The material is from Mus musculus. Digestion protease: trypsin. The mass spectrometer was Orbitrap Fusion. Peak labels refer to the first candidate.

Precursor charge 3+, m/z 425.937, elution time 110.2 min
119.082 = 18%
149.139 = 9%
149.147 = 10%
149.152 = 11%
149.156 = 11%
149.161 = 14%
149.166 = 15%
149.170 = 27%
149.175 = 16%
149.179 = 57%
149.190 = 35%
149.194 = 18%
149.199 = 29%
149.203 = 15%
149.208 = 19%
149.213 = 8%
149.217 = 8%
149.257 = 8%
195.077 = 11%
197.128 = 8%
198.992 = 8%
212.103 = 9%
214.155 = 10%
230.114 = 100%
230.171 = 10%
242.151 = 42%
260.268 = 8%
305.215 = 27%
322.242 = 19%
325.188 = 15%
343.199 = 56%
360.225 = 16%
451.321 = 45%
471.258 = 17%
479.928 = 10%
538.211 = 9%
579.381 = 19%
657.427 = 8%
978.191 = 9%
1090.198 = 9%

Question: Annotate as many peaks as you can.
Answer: y1 (451.321); y2 (579.381); b2 (230.114); b3 (343.199); b4 (471.258); b2-H2O (212.103); b3-H2O (325.188); whole tag (305.215)

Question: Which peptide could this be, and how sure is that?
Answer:
#1 TQLQLLQK(tmtpro), probability 99%

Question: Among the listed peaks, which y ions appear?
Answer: y1 and y2.

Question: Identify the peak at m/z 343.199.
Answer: Assignment for m/z 343.199: b3, i.e. the first 3 residues (TQL), charge 1+.